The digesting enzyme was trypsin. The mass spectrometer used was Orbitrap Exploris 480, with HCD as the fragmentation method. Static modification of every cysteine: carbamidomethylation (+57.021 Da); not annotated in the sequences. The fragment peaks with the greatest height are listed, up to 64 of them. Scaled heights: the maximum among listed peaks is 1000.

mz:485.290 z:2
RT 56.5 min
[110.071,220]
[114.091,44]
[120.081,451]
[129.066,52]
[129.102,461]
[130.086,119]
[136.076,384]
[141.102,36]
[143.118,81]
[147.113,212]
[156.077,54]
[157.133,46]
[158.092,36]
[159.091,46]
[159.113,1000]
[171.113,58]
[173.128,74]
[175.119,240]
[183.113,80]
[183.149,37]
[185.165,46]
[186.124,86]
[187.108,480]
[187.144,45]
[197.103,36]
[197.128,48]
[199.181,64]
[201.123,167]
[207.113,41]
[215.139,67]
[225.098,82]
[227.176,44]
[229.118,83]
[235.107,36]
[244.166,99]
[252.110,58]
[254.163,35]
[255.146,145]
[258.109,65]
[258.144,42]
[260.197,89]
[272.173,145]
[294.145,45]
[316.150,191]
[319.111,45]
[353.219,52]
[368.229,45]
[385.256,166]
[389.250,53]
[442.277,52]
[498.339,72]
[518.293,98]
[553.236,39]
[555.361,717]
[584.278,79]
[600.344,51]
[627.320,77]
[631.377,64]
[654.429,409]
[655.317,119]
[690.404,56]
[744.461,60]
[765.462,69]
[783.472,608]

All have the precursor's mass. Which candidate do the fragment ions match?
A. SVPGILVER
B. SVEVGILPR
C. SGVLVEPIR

Answer: B

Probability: 99%
Peak annotations: int. GI-28 at 143.118, y1-17 at 158.092, a2 at 159.113, int. GI at 171.113, y1 at 175.119, b2 at 187.108, int. IL-28 at 199.181, int. VE-28 at 201.123, int. IL at 227.176, int. VE at 229.118, y2-18 at 254.163, y2-17 at 255.146, y2 at 272.173, b3 at 316.150, y3-17 at 368.229, y3 at 385.256, y4 at 498.339, y5 at 555.361, y6 at 654.429, y7-18 at 765.462, y7 at 783.472